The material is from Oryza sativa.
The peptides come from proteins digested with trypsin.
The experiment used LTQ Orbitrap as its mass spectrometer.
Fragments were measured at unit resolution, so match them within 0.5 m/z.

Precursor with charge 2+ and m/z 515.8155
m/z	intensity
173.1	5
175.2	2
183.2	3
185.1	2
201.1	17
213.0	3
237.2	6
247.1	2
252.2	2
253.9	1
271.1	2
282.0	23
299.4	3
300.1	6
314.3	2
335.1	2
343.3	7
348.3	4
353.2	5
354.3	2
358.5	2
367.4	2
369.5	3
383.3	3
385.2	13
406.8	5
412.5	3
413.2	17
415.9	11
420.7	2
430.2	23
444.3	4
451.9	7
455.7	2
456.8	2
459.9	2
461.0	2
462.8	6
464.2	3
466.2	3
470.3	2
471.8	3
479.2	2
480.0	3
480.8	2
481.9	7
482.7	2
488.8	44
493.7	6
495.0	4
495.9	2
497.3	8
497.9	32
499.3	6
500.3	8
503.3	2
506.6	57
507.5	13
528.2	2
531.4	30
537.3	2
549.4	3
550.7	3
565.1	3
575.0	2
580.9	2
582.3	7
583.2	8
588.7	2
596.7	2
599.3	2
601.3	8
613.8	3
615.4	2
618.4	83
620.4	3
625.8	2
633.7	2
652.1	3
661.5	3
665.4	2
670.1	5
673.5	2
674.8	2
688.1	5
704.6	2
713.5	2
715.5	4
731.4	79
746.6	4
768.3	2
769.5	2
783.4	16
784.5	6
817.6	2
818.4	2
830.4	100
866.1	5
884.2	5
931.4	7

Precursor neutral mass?
It is 1029.616 Da, since (m/z − 1.00728) × 2 gives that value.

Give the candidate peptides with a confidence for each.
VTVISTSPVK
Chance of being right: 99%

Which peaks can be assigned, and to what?
173.1 (a2); 201.1 (b2); 282.0 (b3-H2O); 300.1 (b3); 343.3 (y3); 385.2 (a4); 413.2 (b4); 415.9 (y8(2+)); 430.2 (y4); 500.3 (b5); 506.6 (prec-H2O(2+)); 531.4 (y5); 601.3 (b6); 618.4 (y6); 731.4 (y7); 830.4 (y8); 931.4 (y9)

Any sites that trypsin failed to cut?
Missed sites: 0.

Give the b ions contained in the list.
b2, b3, b4, b5 and b6.

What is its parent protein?
Cinnamyl alcohol dehydrogenase 7 (CAD7, Q0JA75), residues 229 to 238; it is shared, with other genes numbering 1.

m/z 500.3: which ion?
Peak at m/z 500.3, assigned b5: the first 5 residues (VTVIS), charge 1+.